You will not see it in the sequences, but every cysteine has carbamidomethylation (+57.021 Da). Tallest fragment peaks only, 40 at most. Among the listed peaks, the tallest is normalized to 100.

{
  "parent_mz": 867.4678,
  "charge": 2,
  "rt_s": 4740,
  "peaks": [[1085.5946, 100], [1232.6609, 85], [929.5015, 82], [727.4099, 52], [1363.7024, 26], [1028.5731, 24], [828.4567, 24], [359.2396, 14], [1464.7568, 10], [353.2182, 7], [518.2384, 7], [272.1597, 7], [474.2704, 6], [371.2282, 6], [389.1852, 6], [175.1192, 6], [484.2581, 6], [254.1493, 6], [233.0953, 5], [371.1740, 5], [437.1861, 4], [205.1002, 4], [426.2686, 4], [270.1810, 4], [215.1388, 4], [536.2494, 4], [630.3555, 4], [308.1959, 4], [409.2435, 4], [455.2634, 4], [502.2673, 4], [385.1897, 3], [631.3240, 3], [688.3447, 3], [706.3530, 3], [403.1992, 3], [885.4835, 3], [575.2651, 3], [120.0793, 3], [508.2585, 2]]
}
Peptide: VGITMFGVTTPGVDAIR (very high, 99%)
Modifications: none | Formula: C77H128N20O23S | Monoisotopic mass: 1732.9182 Da | Explained intensity: 91% | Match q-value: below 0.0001 | Observed mass: 1732.921 Da
Fragment assignments: 120.0793: F immonium, 175.1192: y1+, 205.1002: int. TM-CO, 215.1388: int. IT, 233.0953: int. TM, 254.1493: int. PGV, 270.1810: b3+, 272.1597: int. GIT, 353.2182: b4-H2O+, 359.2396: y3+, 371.2282: b4+, 403.1992: int. GITM, 437.1861: int. TMFG, 474.2704: y4+, 484.2581: b5-H2O+, 502.2673: b5+, 630.3555: y6+, 631.3240: b6-H2O+, 688.3447: b7-H2O+, 706.3530: b7+, 727.4099: y7+, 828.4567: y8+, 929.5015: y9+, 1028.5731: y10+, 1085.5946: y11+, 1232.6609: y12+, 1363.7024: y13+, 1464.7568: y14+

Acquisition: Sampled organism(s): Sordaria macrospora. Recorded for this sample: strain: R19027 (wild type); genotype: wild type; genome: PRJNA391581; material: mycelium; time: 7 days; medium: BMM liquid medium; method: trypsin digestion, pH 8. Proteolysis was carried out with trypsin.